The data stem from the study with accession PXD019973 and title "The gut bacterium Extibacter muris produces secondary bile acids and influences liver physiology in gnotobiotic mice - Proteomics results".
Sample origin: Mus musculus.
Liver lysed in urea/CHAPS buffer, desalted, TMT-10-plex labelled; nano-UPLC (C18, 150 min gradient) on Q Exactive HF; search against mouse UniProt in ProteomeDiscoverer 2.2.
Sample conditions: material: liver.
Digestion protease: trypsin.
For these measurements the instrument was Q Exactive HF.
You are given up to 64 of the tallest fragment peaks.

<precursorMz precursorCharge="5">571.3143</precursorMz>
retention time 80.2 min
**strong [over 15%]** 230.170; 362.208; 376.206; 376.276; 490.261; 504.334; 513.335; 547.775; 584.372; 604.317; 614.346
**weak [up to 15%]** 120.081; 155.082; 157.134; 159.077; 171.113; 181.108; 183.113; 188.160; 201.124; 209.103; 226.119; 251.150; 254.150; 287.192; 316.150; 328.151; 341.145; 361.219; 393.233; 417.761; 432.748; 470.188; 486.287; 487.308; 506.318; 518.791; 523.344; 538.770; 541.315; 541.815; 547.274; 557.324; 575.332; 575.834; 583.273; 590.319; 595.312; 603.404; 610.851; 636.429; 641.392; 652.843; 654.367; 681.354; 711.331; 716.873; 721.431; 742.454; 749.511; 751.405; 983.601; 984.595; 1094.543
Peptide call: [TMT6plex]-ANAAGHLDDLPGALSALSDLHAHK[TMT6plex]
P(correct): 99%
Alternative assignments: none
Formula: C119[13C]8H204N34[15N]2O38 | Monoisotopic mass: 2851.5346 Da | Mass error: +0.2 ppm | Share of listed intensity explained: 77% | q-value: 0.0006 | Observed mass: 2851.535 Da | Specificity: one end was not made by the enzyme | Residues the ladder does not order: A1-A3, S18-D19
Assignments:
155.082	PG internal
159.077	SA internal
181.108	HA-28 internal
183.113	LS-18 internal
201.124	LS internal
209.103	HA internal
226.119	PGA internal
230.170	cleaved tag
251.150	HL internal
316.150	LSD internal
361.219	y4(2+)
376.206	b6(2+)
376.276	y1
417.761	y5(2+)
432.748	b7(2+)
486.287	b3
490.261	b8(2+)
513.335	y2
518.791	y7(2+)
538.770	b9-18(2+)
547.775	b9(2+)
557.324	b4
575.332	y8(2+)
575.834	y8(2+) 13C
584.372	y3
595.312	b10-18(2+)
604.317	b10(2+)
610.851	y9(2+)
614.346	b5
652.843	b11(2+)
654.367	y10(2+)
681.354	b12(2+)
716.873	b13(2+)
721.431	y4
751.405	b6
1094.543	b9